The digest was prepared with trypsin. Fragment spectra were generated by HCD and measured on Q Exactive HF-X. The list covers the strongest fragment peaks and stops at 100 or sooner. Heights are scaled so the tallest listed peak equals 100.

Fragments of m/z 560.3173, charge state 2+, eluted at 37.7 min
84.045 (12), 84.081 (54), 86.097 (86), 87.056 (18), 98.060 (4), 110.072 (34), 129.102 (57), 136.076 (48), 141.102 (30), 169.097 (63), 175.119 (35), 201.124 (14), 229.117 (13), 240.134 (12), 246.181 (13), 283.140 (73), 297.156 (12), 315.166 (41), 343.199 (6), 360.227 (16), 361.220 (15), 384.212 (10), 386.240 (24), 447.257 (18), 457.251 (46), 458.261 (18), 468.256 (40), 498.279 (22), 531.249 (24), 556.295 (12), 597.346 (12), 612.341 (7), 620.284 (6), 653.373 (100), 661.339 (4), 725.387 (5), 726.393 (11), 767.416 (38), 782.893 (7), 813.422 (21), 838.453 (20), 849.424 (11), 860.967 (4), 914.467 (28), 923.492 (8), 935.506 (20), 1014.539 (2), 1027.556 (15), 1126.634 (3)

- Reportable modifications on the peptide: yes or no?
  No, nothing to report.

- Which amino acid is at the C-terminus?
  The residue is arginine (R).

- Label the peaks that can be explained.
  [(175.119, "y1"), (457.251, "y4"), (653.373, "y6"), (767.416, "y7"), (384.212, "y7^2"), (838.453, "y8"), (935.506, "y9"), (468.256, "y9^2"), (283.140, "int. PAN"), (84.045, "imm Q-17"), (86.097, "imm L/I"), (87.056, "imm N")]

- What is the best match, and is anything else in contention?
  ALPANPVPGQR - 0.99
Probable co-eluting peptide: KELSPVLTSEVHSVR, 3+, precursor 560.98. Ions: y3 361.220, b4 458.261, y4 498.279, y5 597.346, y6 726.393, y7 813.422, y8 914.467, y9 1027.556